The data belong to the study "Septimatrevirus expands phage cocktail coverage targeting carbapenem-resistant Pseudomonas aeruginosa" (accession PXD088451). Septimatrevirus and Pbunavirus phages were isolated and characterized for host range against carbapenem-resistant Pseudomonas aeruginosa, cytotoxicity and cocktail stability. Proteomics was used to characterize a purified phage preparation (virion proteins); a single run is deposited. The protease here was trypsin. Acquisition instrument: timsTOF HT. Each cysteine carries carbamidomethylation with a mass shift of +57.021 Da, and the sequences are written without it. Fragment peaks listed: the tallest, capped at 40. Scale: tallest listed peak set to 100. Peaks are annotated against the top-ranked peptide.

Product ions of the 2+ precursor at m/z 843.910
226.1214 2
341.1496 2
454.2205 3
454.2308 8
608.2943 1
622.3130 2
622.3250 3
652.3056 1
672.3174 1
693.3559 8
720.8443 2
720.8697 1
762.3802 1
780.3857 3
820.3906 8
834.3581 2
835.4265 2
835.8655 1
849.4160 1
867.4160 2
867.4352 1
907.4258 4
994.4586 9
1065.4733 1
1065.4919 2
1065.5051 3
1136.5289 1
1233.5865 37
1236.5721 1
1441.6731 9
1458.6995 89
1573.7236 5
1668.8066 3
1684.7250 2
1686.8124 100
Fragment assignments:
mz,ion
652.3056,y6
820.3906,y8 +PA
907.4258,y9 +S
454.2205,y9++
994.4586,y10 +S
1065.4919,y11 +A
1136.5289,y12 +A
1233.5865,y13 +P
1458.6995,y15 +PQ
1573.7236,y16 +D
454.2308,b4
622.3250,b6 +PA
693.3559,b7 +A
780.3857,b8 +S
867.4160,b9 +S
1236.5721,b14
608.2943,y13-H2O++
672.3174,y14-H2O++
1441.6731,y15-NH3
720.8443,y15-H2O++
762.3802,b8-H2O
849.4160,b9-H2O
1686.8124,parent
Call: LDPQPAASSPAGSGFER
Chance of being right: 99%
Competing matches: none
Elemental formula: C72H111N21O26
Theoretical neutral mass: 1685.8009 Da
Share of listed intensity explained: 93%
Bond coverage: 10 of 16
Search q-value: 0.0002
Neutral mass: 1685.805 Da